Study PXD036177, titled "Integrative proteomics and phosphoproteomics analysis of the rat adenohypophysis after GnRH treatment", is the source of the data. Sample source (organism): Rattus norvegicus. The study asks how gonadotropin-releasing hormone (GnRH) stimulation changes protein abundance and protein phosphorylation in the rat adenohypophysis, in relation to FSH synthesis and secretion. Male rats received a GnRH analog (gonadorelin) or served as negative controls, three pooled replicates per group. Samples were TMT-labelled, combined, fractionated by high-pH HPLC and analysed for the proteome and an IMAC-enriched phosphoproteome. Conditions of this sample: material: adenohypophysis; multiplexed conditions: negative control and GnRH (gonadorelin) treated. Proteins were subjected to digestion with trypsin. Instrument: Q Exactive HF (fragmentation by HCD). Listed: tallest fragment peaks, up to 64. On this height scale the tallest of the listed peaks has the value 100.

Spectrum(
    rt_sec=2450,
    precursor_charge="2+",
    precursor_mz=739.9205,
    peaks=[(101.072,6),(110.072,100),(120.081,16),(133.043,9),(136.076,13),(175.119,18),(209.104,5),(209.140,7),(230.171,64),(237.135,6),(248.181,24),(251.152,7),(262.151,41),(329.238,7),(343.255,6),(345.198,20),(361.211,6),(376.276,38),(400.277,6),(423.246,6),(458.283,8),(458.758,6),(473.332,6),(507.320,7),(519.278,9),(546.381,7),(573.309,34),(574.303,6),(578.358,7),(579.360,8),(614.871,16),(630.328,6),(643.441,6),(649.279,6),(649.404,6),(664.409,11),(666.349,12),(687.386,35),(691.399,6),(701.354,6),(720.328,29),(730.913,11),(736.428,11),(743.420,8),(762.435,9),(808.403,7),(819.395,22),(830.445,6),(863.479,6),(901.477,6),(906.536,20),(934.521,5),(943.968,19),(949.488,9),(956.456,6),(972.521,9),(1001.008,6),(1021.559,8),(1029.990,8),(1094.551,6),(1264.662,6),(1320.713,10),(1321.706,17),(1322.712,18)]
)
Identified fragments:
230.171: whole tag
376.276: y1+
573.309: b3+
345.198: b1+
906.536: y7+
730.913: precursor-H2O++
736.428: y5+
972.521: b8+
458.283: b2+
743.420: b5+
1021.559: y8+
578.358: y3+
507.320: y2+
901.477: b7+
630.328: b4+
830.445: b6+
Sequences that fit: {"[+229.1629]-DIDGLSAAMK[+229.1629]": "99%"}
Modifications: a TMT 6/10/11-plex tag on the N-terminus and a TMT 6/10/11-plex tag on K10 | Chemical formula: C58[13C]8H113N13[15N]2O20S | Monoisotopic mass: 1477.8216 Da | Mass error: +3.3 ppm | Cleavages seen: 9 of 9 | Protein: Mitochondrial potassium channel (Ccdc51, Q5PPN7) | Position in protein: 294-303 | Taxon: Rattus norvegicus | Measured neutral mass: 1477.826 Da